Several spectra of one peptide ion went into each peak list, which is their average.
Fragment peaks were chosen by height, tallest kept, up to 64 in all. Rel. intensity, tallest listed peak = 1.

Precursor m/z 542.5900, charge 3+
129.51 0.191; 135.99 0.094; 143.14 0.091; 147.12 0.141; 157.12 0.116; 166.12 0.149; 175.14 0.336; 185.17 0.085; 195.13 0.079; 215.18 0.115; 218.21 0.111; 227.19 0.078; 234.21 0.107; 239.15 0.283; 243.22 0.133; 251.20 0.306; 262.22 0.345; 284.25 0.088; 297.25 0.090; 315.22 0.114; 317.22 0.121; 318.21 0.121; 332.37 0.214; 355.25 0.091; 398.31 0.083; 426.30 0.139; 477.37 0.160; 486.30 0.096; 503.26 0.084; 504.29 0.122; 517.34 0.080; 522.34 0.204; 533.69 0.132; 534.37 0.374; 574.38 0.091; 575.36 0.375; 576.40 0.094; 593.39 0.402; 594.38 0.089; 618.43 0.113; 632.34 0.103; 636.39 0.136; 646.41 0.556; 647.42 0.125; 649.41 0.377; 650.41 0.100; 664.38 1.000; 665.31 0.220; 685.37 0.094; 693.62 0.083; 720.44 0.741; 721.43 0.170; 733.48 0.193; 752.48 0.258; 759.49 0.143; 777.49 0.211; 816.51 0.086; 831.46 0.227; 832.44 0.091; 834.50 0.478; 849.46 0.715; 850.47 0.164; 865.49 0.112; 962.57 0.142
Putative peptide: HTPEGAALEADW[Oxidation]NAK, confident
Mods: oxidation on W12
Molecular formula: C70H104N20O25
Intensity explained: 54%
Species: Zea mays
Order not shown by the fragments: H1-T2, P3-G5
Peak labels:
129.51 0.191 (n/a); 135.99 0.094 (n/a); 143.14 0.091 (n/a); 147.12 0.141 (y1); 157.12 0.116 (n/a); 166.12 0.149 (n/a); 175.14 0.336 (n/a); 185.17 0.085 (n/a); 195.13 0.079 (n/a); 215.18 0.115 (n/a); 218.21 0.111 (y2); 227.19 0.078 (n/a); 234.21 0.107 (n/a); 239.15 0.283 (b2); 243.22 0.133 (n/a); 251.20 0.306 (n/a); 262.22 0.345 (n/a); 284.25 0.088 (n/a); 297.25 0.090 (b6 2+); 315.22 0.114 (y3-NH3); 317.22 0.121 (n/a); 318.21 0.121 (b3-H2O); 332.37 0.214 (y3); 355.25 0.091 (n/a); 398.31 0.083 (n/a); 426.30 0.139 (n/a); 477.37 0.160 (n/a); 486.30 0.096 (n/a); 503.26 0.084 (n/a); 504.29 0.122 (b5-H2O); 517.34 0.080 (y9 2+ or y4-NH3); 522.34 0.204 (b5); 533.69 0.132 (n/a); 534.37 0.374 (y4); 574.38 0.091 (n/a); 575.36 0.375 (b6-H2O); 576.40 0.094 (b6-H2O isotope); 593.39 0.402 (b6); 594.38 0.089 (b6 isotope); 618.43 0.113 (n/a); 632.34 0.103 (y5-NH3); 636.39 0.136 (n/a); 646.41 0.556 (n/a); 647.42 0.125 (n/a); 649.41 0.377 (y5); 650.41 0.100 (y5 isotope); 664.38 1.000 (b7); 665.31 0.220 (b7 isotope); 685.37 0.094 (n/a); 693.62 0.083 (n/a); 720.44 0.741 (y6); 721.43 0.170 (y6 isotope); 733.48 0.193 (n/a); 752.48 0.258 (n/a); 759.49 0.143 (b8-H2O); 777.49 0.211 (b8); 816.51 0.086 (n/a); 831.46 0.227 (n/a); 832.44 0.091 (n/a); 834.50 0.478 (n/a); 849.46 0.715 (y7); 850.47 0.164 (y7 isotope); 865.49 0.112 (n/a); 962.57 0.142 (y8)

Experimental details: The sample under study is from Zea mays. Fragmentation technique: HCD. Expect fragment mass errors of up to 0.5 m/z.